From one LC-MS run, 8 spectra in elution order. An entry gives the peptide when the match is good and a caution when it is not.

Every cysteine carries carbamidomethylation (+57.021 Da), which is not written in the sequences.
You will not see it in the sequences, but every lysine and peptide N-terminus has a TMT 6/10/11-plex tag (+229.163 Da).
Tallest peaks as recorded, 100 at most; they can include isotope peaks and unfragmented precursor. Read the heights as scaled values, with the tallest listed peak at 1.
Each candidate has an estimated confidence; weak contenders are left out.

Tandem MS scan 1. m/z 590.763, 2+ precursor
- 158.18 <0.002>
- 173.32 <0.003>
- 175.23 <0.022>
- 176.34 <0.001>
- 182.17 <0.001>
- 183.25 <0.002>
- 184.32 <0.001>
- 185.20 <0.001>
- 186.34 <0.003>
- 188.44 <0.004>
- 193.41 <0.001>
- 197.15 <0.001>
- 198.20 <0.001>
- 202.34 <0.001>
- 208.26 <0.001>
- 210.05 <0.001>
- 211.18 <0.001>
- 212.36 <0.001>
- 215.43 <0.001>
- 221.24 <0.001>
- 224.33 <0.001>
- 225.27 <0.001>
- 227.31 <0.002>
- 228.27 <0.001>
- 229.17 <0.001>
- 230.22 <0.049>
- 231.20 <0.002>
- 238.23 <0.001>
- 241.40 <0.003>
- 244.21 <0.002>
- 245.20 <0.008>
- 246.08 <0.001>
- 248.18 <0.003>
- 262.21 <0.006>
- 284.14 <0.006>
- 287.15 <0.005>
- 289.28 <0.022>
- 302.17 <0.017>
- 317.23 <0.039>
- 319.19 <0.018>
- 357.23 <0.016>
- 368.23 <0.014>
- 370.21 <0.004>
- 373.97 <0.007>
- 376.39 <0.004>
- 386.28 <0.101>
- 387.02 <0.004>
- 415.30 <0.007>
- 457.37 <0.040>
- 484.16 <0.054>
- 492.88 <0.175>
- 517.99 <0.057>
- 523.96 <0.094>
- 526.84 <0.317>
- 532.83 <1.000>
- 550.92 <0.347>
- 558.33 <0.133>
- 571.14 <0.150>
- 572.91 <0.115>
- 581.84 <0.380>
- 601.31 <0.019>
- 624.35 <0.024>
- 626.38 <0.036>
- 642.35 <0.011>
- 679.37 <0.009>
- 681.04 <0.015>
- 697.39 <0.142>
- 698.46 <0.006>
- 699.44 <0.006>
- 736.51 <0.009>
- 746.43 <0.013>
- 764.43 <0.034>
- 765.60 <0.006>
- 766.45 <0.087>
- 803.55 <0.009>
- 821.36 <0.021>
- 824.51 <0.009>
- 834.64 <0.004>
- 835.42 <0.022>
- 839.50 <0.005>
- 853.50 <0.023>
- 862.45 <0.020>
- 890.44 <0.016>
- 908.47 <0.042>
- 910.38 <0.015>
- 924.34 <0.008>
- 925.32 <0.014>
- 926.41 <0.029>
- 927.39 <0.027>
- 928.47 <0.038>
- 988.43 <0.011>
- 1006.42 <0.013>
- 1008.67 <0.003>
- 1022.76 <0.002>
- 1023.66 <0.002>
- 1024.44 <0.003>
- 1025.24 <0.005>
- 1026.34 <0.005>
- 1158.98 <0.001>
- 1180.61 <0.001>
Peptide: SS[+79.9663]ASGYGSR
Estimated confidence: 98%
Explained intensity: 26%
Bond coverage: 4 of 8
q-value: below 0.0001
Source protein: SAFB-like transcription modulator (SLTM, Q9NWH9)
Residues: 922-930
Neutral mass: 1179.511 Da
Order not shown by the fragments: S4-S8
Fragment assignments:
ion	m/z
y1+	175.23
a1+	289.28
b1+	317.23
b2-H3PO4+	386.28
b3-H3PO4+	457.37
b2+	484.16
p-H2O++	581.84
b4-H2O+	624.35
y6+	626.38
y7+	697.39
y7+ 13C	698.46
b6-H3PO4+	764.43
b6-H3PO4+ 13C	765.60
y8-H3PO4+	766.45
b7-H3PO4+	821.36
b8-H3PO4+	908.47

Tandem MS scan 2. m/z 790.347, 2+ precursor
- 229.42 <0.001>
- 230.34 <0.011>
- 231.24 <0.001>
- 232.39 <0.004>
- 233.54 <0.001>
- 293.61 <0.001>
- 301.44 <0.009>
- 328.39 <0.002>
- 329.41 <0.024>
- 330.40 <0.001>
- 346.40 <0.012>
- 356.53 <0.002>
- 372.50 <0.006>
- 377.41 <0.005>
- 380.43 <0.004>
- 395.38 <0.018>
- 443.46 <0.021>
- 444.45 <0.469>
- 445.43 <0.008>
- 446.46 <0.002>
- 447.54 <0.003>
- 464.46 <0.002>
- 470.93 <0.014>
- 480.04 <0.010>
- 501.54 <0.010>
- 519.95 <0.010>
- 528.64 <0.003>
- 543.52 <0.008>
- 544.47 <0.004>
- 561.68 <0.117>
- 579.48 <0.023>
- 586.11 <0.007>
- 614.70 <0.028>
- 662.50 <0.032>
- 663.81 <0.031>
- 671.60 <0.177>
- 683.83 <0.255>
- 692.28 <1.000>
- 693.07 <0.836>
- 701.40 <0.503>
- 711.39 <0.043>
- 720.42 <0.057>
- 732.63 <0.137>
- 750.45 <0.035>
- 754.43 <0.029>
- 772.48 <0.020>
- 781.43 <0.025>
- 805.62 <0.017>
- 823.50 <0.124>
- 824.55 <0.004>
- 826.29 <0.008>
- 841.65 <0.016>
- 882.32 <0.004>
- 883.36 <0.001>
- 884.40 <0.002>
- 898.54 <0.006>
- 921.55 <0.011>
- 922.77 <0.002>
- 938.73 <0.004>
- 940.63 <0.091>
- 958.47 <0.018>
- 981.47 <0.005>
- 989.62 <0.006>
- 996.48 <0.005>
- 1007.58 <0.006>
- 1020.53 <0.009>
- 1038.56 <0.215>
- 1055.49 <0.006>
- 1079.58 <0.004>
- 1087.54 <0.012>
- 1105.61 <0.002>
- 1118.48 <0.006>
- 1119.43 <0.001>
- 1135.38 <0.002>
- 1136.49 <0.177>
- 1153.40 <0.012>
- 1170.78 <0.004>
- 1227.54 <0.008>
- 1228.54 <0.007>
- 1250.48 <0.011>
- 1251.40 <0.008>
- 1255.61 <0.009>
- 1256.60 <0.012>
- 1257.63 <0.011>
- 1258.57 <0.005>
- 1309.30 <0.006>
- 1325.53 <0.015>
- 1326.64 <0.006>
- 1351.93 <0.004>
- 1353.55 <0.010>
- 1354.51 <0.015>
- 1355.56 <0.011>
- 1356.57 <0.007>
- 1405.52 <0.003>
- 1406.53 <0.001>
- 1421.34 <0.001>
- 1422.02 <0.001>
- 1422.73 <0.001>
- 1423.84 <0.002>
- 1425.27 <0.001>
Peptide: VDGPRS[+79.9663]PS[+79.9663]YGR
Estimated confidence: 95%
Explained intensity: 22%
Bond coverage: 3 of 10
Source protein: Serine/arginine-rich splicing factor 1 (SRSF1, Q07955)
Residues: 194-204
Neutral mass: 1578.679 Da
Order not shown by the fragments: G3-R5, S6-R11
Fragment assignments:
ion	m/z
b1+	329.41
b2+	444.45
b2+ 13C	445.43
b5+	754.43
p-H2O++	781.43
b6-H3PO4+	823.50
b6-H3PO4+ 13C	824.55
y9-H3PO4+	1038.56
y9+	1136.49

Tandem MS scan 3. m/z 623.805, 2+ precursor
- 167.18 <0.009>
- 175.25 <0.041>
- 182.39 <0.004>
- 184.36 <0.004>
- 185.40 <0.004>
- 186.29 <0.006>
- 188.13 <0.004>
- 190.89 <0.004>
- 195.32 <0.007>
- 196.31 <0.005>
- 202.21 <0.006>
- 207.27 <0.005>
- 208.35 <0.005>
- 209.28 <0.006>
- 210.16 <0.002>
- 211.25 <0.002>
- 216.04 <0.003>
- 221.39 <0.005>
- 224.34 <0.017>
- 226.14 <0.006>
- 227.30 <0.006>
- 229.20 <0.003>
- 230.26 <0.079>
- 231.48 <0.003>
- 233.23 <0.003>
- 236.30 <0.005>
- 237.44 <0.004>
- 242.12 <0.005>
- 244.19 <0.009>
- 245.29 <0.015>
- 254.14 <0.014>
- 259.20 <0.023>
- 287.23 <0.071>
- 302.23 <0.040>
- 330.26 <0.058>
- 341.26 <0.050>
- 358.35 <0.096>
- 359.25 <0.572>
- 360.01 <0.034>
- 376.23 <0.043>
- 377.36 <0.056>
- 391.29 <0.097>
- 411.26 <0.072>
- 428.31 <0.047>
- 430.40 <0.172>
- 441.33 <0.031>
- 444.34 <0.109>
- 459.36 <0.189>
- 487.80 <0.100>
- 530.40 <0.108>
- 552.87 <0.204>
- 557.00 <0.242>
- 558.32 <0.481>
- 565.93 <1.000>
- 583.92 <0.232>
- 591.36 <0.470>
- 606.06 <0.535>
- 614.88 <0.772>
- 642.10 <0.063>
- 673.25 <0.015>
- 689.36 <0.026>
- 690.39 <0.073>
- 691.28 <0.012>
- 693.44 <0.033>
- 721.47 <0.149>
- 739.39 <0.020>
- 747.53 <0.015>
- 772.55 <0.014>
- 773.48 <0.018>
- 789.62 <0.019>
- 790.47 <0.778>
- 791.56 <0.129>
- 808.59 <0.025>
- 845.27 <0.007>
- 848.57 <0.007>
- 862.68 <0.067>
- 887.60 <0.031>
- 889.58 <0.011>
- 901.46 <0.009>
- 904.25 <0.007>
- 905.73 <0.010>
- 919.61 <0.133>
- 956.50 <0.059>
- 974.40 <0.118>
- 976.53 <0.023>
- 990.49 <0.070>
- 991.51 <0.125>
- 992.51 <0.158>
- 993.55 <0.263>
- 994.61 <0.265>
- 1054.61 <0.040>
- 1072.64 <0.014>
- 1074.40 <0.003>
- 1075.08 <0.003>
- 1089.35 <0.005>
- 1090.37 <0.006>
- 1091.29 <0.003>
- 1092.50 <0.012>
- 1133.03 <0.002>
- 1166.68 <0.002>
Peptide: GATVYS[+79.9663]PSR
Estimated confidence: 98%
Explained intensity: 47%
Bond coverage: 7 of 8
Source protein: Histone-lysine N-methyltransferase SETD5 (SETD5, Q9C0A6)
Residues: 1228-1236
Neutral mass: 1245.595 Da
Order not shown by the fragments: P7-S8
Fragment assignments:
ion	m/z
y1+	175.25
a1+	259.20
b1+	287.23
a2+	330.26
b2+	358.35
y3+	359.25
y4-H3PO4+	428.31
b3-H2O+	441.33
b3+	459.36
a4+	530.40
b4+	558.32
y5-H3PO4+	591.36
p-H2O++	614.88
y5+	689.36
y6-H3PO4+	690.39
y6-H3PO4+ 13C	691.28
a5+	693.44
b5+	721.47
b6-H3PO4+	790.47
b6-H3PO4+ 13C	791.56
b7-H3PO4+	887.60
b8-H2O+	1054.61

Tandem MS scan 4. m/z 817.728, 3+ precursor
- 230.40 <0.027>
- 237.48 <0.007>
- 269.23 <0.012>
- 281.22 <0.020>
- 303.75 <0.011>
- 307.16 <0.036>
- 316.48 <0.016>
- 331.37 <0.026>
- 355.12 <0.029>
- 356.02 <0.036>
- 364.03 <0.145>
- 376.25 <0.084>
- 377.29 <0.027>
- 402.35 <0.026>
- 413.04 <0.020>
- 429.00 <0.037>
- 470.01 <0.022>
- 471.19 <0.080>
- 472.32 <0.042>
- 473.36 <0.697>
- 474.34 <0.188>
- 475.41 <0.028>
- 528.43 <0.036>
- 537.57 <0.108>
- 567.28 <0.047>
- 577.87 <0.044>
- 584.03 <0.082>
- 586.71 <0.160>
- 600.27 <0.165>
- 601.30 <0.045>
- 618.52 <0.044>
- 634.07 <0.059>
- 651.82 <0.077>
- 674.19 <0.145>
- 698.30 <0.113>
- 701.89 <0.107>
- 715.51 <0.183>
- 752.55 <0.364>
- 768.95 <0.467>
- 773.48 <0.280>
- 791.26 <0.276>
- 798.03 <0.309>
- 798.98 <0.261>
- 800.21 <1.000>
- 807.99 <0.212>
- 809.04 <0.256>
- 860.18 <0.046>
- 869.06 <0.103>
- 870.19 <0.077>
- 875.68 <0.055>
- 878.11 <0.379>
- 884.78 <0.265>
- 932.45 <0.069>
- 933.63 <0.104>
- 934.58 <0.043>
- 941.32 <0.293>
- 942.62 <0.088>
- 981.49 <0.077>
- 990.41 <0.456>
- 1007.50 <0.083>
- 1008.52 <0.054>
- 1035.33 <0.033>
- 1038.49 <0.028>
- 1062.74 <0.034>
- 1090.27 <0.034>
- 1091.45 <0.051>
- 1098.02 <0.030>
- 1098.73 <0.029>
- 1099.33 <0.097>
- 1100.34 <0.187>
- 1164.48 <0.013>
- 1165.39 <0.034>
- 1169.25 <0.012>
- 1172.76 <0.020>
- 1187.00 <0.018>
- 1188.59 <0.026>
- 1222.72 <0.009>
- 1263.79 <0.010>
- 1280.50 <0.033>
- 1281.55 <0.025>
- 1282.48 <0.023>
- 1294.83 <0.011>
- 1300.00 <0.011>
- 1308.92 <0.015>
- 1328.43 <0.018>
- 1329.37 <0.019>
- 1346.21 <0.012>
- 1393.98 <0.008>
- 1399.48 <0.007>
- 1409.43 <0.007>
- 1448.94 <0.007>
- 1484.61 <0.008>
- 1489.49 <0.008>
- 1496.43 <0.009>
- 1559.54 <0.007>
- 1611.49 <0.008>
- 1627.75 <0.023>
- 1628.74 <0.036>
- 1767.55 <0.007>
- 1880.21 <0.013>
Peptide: TAS[+79.9663]ETRSEGSEYEEIPK
Estimated confidence: 40%
Lower-ranked matches: TASETRSEGS[+79.9663]EYEEIPK (30%); TASETRS[+79.9663]EGSEYEEIPK (25%); TASET[+79.9663]RSEGSEYEEIPK (5%)
Too few site-determining ions to place the modification firmly.
Source protein: Protein PRRC2A (PRRC2A, P48634)
Residues: 1083-1099
Neutral mass: 2450.162 Da
Fragment assignments (best match):
ion	m/z
b1+	331.37
y1+	376.25
y1+ 13C	377.29
b2+	402.35
b3-H3PO4+	471.19
y2+	473.36
y2+ 13C	474.34
b8-H3PO4++	537.57
b8++	586.71
b4-H3PO4+	600.27
b4-H3PO4+ 13C	601.30
b11-H3PO4++	674.19
b4+	698.30
y4+	715.51
b13++	869.06
b14-H3PO4++	884.78
b14++	933.63
b15++	990.41
y6+	1007.50
y6+ 13C	1008.52
b16++	1038.49

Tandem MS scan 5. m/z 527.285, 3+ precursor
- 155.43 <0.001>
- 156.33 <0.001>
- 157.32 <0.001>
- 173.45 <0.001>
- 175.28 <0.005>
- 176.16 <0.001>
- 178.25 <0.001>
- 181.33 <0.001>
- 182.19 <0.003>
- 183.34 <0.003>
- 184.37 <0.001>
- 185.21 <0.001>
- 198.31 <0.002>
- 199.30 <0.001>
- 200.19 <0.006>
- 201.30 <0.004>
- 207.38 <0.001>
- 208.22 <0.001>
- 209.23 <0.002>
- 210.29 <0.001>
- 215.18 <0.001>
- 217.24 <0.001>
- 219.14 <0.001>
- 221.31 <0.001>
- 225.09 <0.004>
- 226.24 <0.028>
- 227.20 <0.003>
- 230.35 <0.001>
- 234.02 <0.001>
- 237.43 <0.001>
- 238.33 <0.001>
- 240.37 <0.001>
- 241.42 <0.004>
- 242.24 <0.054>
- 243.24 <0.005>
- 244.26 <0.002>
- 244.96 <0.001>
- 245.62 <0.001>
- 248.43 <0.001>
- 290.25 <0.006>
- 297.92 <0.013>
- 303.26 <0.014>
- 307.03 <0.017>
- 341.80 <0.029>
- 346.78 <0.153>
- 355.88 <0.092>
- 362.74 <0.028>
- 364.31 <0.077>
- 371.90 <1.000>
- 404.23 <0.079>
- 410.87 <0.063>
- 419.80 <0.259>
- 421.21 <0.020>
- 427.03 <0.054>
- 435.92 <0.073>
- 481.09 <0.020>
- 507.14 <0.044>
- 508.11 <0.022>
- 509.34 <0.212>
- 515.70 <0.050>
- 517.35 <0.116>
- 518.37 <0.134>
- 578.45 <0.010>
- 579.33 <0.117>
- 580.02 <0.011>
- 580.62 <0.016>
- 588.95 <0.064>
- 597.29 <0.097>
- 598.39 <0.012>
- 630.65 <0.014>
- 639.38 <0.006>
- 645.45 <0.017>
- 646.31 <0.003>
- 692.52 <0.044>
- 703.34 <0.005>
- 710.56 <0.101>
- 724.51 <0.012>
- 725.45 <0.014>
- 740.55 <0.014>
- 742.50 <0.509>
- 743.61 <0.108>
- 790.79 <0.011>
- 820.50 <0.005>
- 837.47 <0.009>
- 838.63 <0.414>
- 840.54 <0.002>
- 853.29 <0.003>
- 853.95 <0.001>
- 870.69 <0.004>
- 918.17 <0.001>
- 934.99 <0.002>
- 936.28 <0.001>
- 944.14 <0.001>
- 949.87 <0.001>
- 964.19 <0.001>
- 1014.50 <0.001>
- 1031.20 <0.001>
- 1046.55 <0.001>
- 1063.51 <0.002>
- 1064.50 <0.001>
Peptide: S[+79.9663]LSLQPQLTQR
Estimated confidence: 85%
Lower-ranked matches: SLS[+79.9663]LQPQLTQR (15%)
Too few site-determining ions to place the modification firmly.
Explained intensity: 68%
Bond coverage: 5 of 10
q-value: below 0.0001
Source protein: Thromboxane A2 receptor (TBXA2R, P21731)
Residues: 329-339
Neutral mass: 1578.833 Da
Order not shown by the fragments: S1-S3, P6-Q7, T9-R11
Fragment assignments (best match):
ion	m/z
b4++	355.88
y6-H2O++	362.74
y6++	371.90
y3+	404.23
b5-H2O++	410.87
y7-H2O++	427.03
y7++	435.92
y4+	517.35
b3-H2O+	579.33
b8++	588.95
b3+	597.29
b3+ 13C	598.39
b4-H2O+	692.52
b4+	710.56
y6+	742.50
y6+ 13C	743.61
b5+	838.63

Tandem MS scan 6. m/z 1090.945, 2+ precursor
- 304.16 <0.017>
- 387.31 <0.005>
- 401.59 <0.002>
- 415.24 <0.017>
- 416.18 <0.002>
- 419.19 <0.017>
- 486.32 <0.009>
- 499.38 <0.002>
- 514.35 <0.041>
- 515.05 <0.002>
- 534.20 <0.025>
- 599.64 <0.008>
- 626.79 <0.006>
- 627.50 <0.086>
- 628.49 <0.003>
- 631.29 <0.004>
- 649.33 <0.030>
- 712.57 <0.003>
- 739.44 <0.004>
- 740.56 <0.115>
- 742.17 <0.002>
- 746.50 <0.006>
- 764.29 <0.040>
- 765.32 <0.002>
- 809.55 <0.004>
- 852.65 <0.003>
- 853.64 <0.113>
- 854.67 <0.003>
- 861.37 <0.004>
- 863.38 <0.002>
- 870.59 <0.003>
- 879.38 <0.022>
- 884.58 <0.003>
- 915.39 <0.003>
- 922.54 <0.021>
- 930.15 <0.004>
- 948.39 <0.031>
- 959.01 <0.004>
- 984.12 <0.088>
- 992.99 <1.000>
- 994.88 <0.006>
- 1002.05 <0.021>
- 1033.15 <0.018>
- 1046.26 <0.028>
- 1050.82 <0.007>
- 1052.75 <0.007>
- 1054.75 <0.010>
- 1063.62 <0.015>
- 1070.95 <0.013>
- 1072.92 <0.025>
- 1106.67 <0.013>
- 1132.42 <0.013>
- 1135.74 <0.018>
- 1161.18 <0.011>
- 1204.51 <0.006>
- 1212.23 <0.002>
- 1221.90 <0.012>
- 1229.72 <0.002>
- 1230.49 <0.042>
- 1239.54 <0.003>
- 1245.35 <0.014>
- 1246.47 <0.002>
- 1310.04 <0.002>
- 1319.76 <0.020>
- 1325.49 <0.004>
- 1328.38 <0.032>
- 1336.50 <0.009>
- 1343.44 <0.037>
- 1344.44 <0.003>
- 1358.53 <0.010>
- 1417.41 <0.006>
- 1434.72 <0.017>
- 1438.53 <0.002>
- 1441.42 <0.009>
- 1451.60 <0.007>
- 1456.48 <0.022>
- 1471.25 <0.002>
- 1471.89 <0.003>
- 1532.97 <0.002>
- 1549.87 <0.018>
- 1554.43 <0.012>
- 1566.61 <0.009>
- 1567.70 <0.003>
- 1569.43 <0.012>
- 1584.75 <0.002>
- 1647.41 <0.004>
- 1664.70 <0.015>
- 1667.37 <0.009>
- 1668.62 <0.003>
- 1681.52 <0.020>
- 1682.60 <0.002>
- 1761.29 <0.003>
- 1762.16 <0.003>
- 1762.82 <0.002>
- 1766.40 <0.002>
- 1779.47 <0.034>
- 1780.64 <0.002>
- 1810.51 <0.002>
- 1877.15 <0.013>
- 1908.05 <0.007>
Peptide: GQVIIIS[+79.9663]DS[+79.9663]DDDDDER
Estimated confidence: 99%
Explained intensity: 29%
Bond coverage: 9 of 15
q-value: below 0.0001
Source protein: Probable helicase senataxin (SETX, Q7Z333)
Residues: 1011-1026
Neutral mass: 2179.875 Da
Order not shown by the fragments: G1-V3, S7-D8, D13-R16
Fragment assignments:
ion	m/z
b3+	514.35
y4+	534.20
b4+	627.50
b4+ 13C	628.49
y5+	649.33
b5+	740.56
y6+	764.29
y6+ 13C	765.32
b6+	853.64
b6+ 13C	854.67
y7+	879.38
b7-H3PO4+	922.54
y8-H3PO4+	948.39
y8+	1046.26
y10-H3PO4+	1230.49
y10+	1328.38
y11-H3PO4+	1343.44
y11-H3PO4+ 13C	1344.44
b11-H3PO4+	1434.72
y12-H3PO4+	1456.48

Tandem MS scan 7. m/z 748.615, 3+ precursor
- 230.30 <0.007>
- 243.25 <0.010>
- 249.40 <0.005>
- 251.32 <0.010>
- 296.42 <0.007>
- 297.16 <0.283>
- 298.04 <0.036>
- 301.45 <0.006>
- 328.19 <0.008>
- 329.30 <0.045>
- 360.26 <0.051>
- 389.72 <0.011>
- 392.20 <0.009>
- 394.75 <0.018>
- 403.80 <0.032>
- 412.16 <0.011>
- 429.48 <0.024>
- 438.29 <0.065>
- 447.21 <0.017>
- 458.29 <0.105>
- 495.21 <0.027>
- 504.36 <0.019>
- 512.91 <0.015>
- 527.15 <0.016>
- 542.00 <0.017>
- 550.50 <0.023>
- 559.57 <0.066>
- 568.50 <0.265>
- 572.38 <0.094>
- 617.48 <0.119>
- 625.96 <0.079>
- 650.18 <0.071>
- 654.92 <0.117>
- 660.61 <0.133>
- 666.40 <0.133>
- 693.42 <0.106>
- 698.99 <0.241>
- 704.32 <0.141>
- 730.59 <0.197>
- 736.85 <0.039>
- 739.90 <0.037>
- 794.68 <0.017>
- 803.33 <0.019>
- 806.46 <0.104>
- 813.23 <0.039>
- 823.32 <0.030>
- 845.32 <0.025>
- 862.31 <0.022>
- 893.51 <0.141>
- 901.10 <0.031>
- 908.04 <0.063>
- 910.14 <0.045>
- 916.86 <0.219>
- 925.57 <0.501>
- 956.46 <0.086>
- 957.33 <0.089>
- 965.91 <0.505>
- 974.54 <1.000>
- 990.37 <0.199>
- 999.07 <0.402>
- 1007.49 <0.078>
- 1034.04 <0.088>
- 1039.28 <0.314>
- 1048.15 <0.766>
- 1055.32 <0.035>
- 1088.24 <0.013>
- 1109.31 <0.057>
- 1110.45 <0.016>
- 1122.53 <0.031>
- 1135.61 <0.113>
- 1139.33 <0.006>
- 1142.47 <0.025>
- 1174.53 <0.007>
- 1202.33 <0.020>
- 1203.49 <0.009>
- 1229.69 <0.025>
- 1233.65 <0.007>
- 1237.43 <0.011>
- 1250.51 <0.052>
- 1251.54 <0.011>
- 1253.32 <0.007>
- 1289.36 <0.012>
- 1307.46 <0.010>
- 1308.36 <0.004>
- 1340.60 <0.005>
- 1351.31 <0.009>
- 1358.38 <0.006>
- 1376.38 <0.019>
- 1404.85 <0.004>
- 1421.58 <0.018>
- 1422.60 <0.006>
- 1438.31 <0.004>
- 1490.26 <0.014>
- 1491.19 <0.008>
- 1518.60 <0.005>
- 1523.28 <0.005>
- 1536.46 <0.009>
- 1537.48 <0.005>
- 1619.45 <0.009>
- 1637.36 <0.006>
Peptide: VENM[+15.9949]SSNQDGNDS[+79.9663]DEFM
Estimated confidence: 90%
Explained intensity: 57%
Bond coverage: 13 of 16
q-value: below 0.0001
Source protein: Coiled-coil domain-containing protein 25 (CCDC25, Q86WR0)
Residues: 192-208
Neutral mass: 2242.823 Da
Order not shown by the fragments: G10-N11, D12-D14
Fragment assignments:
ion	m/z
y2+	297.16
b1+	329.30
b4++	360.26
b2+	458.29
b8++	568.50
b3+	572.38
b9++	625.96
b5+	806.46
y6+	823.32
b6+	893.51
b14-H2O++	901.10
b14++	910.14
b15-H3PO4++	925.57
b15++	974.54
b16-H3PO4++	999.07
b7+	1007.49
b16-H2O++	1039.28
b16++	1048.15
y9+	1109.31
y9+ 13C	1110.45
b8+	1135.61
y10+	1237.43
b9+	1250.51
b9+ 13C	1251.54

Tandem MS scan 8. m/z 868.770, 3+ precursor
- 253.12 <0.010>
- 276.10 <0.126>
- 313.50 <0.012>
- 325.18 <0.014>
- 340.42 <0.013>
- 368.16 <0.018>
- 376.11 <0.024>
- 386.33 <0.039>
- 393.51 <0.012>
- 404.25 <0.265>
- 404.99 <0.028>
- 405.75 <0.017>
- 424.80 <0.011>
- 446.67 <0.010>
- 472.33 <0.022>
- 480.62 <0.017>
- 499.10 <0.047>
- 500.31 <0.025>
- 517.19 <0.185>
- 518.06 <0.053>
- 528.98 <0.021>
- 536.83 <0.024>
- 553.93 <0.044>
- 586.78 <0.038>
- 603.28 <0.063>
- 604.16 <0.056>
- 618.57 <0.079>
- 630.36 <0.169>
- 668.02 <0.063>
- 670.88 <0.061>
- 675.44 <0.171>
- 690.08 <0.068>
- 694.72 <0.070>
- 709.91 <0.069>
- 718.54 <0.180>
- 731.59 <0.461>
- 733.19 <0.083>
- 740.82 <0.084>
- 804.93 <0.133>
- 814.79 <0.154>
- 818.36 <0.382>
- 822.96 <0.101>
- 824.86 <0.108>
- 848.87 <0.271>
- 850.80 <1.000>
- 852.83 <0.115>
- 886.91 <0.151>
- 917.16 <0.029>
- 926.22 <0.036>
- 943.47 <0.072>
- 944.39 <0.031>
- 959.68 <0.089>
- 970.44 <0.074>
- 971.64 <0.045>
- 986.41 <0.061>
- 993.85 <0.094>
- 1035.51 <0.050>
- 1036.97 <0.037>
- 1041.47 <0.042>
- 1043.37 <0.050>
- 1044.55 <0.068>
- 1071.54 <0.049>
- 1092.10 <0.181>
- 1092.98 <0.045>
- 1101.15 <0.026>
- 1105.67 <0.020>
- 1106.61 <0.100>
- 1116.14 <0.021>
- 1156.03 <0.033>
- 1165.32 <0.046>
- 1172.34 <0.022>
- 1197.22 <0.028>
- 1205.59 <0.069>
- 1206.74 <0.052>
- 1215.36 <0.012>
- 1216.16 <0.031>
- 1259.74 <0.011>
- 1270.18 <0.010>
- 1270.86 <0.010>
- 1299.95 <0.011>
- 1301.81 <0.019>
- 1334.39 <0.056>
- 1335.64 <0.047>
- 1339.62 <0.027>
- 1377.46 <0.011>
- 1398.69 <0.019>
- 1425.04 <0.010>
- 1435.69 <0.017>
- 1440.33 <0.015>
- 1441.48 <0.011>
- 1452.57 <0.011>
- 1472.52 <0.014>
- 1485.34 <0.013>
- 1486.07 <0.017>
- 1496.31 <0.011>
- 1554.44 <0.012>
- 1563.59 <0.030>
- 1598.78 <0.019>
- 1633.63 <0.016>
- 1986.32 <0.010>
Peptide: STVLTPMFVETQAS[+79.9663]QGTLQTR
Estimated confidence: 99%
Explained intensity: 48%
Bond coverage: 13 of 20
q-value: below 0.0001
Source protein: DNA-dependent protein kinase catalytic subunit (PRKDC, P78527)
Residues: 2599-2619
Neutral mass: 2603.288 Da
Order not shown by the fragments: S1-L4, P6-M7, S14-Q15, T17-L18, T20-R21
Fragment assignments:
ion	m/z
y2+	276.10
y3-H2O+	386.33
y3+	404.25
y9-H3PO4++	472.33
y4+ or b3+	517.19
y11-H3PO4++	586.78
b4+	630.36
b10++	668.02
y6+	675.44
b11++	718.54
b5+	731.59
y13-H2O++	740.82
y14-H2O++ or y14-NH3++	814.79
b13++	818.36
b14-H3PO4++	852.83
y9-H3PO4+	943.47
y9-H3PO4+ 13C	944.39
b7+	959.68
y8+	970.44
b16++	993.85
y9+	1041.47
y10-H3PO4+	1071.54
b18-H2O++	1092.10
b18++	1101.15
b8+	1106.61
b19-H3PO4++	1116.14
b19-H2O++	1156.03
b19++	1165.32
b9+	1205.59

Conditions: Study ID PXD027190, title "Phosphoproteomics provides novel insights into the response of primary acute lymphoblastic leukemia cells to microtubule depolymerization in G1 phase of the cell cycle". Origin (species): Homo sapiens. The protease here was trypsin. MS instrument: Orbitrap Fusion Lumos. MS2 resolution: low (0.5 m/z tolerance).